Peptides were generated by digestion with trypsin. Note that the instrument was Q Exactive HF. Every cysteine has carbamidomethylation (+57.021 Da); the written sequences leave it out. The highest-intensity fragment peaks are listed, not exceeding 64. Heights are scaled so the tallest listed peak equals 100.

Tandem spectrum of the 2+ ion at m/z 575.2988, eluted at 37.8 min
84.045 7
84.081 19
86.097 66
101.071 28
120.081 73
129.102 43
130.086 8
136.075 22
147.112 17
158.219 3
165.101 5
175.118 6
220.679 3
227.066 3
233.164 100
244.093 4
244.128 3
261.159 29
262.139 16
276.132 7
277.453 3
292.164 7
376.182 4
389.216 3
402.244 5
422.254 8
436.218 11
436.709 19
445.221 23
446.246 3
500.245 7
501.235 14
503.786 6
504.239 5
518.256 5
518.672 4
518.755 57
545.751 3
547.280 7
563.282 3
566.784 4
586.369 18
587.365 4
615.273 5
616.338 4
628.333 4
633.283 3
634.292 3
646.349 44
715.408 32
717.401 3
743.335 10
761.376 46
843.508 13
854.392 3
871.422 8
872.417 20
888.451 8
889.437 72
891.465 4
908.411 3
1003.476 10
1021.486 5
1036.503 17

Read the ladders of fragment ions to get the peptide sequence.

From precursor m/z 575.2988 and charge 2+, the neutral mass comes to 1148.583 Da.

y ladder from the C-terminus, baseline water + proton = 19.018:
y1 147.112: +128.094 = K
y2 262.139: +115.027 = D
y4 547.280: +285.141 = a gap that may be E + R, or V + W (this step gives no order)
y5 646.349: +99.069 = V
y6 761.376: +115.027 = D
y7 889.437: +128.061 = Q
y8 1036.503: +147.066 = F
What remains between the final y ion and the whole peptide (MH+)? 113.09 = L/I

The b ladder begins at 1.007 (a proton) and is read from the N-terminus:
b2 261.159: +260.152 = a gap that may be F + L/I (this step gives no order)
b3 389.216: +128.057 = Q
b4 504.239: +115.023 = D
b? 888.451: +384.212 = a gap that this step does not resolve
b? 1003.476: +115.025 = D
Going from the last b ion to the whole peptide (MH+ minus water): 128.10 = K

What the steps support is LFQDV<gap 285.141>DK; they leave the rest open. L is written for L/I.

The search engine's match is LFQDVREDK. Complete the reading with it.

285.141 = RE (calculated 285.144)
Its calculated mass is 1148.583 Da, and the precursor gives 1148.583.

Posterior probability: 99%
Identified fragments:
- 147.112: y1
- 262.139: y2
- 547.280: y4
- 646.349: y5
- 761.376: y6
- 889.437: y7
- 445.221: y7++
- 1036.503: y8
- 518.755: y8++
- 261.159: b2
- 389.216: b3
- 504.239: b4
- 888.451: b7
- 1003.476: b8
- 129.102: y1-H2O
- 130.086: y1-NH3
- 244.128: y2-H2O
- 628.333: y5-H2O
- 436.709: y7-NH3++
- 871.422: b7-NH3
- 436.218: b7-NH3++
- 233.164: a2
- 566.784: prec-NH3++
- 244.093: int(QD)
- 276.132: int(FQ)
- 500.245: int(DVRE)
- 84.045: imm(E-H2O)
- 84.081: imm(K-NH3)
- 86.097: imm(L/I)
- 101.071: imm(Q)
- 120.081: imm(F)